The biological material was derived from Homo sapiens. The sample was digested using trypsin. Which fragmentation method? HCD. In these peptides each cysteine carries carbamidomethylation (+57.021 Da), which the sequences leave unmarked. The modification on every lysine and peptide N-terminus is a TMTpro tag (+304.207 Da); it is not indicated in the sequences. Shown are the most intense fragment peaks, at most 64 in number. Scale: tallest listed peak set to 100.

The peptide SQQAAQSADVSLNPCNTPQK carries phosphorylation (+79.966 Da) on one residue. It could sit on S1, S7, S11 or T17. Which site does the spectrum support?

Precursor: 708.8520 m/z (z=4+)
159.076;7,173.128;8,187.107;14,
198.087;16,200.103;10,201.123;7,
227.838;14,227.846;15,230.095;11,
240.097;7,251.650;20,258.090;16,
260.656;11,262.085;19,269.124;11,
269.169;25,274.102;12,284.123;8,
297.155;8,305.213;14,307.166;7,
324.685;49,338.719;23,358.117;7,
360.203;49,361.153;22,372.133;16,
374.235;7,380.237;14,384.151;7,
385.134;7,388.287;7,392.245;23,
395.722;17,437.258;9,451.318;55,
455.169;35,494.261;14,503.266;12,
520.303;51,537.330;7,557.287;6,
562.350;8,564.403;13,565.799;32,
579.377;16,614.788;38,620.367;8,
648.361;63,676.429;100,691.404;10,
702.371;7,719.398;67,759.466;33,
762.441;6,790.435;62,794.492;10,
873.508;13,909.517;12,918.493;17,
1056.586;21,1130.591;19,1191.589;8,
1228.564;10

Judged by y7++ at 614.788 and y7 at 1228.564, the fit is to T17 and not to S11. Checked against y7++ at 614.788, b9 at 1191.589 and y7 at 1228.564: T17 fits, no fit for S7. T17 fits b3 at 648.361, b4 at 719.398 and b5 at 790.435; the alternative, S1, fails to. The site of modification is T17; the peptide is SQQAAQSADVSLNPCNT(+79.97)PQK.

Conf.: 99%
Ions assigned: 676.429: y3 | 719.398: b4 | 648.361: b3 | 790.435: b5 | 451.318: y1 | 520.303: b2 | 614.788: y7++ | 759.466: y4-H3PO4 | 565.799: y7-H3PO4++ | 392.245: b1 | 338.719: y3++ | 1130.591: y7-H3PO4 | 918.493: b6 | 258.090: int. PC | 372.133: int. NPC | 579.377: y2 | 380.237: y4-H3PO4++ | 187.107: int. VS | 305.213: intact tag | 873.508: y5-H3PO4 | 274.102: int. SAD | 230.095: int. PC-CO | 200.103: int. QA | 1228.564: y7 | 691.404: a4 | 437.258: y5-H3PO4++ | 620.367: a3 | 562.350: y2-NH3 | 1191.589: b9 | 173.128: int. SL-CO | 702.371: b4-NH3 | 201.123: int. SL | 159.076: int. SA | 762.441: a5